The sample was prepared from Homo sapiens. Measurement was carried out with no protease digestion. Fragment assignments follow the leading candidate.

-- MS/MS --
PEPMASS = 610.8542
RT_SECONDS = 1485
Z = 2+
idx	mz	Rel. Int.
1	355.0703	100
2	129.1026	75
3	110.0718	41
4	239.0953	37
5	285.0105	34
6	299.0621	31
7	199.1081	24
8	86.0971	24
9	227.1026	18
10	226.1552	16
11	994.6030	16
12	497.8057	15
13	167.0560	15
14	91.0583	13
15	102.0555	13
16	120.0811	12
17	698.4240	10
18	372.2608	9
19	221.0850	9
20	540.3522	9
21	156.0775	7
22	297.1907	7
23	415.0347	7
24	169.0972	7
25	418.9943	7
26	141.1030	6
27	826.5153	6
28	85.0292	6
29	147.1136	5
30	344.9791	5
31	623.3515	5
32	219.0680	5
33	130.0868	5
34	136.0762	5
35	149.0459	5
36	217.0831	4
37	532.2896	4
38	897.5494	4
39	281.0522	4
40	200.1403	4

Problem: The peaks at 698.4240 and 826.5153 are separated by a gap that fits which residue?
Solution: Observed difference: 128.0913. Matching residue: lysine (K). Residue mass: 128.0950.

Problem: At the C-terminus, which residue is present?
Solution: Lysine (K).

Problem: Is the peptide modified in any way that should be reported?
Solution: Negative.

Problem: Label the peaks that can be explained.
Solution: 147.11 y1 +K, 372.26 y3 +PK, 540.35 y5 +PA, 698.42 y7 +SA, 826.52 y8 +K, 897.55 y9 +A, 994.60 y10 +P, 497.81 y10^2, 227.10 b2 +PE, 129.10 y1-H2O, 130.09 y1-NH3, 199.11 a2, 102.06 E immonium

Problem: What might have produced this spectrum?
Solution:
1. PEPAKSAPAPKK | 99%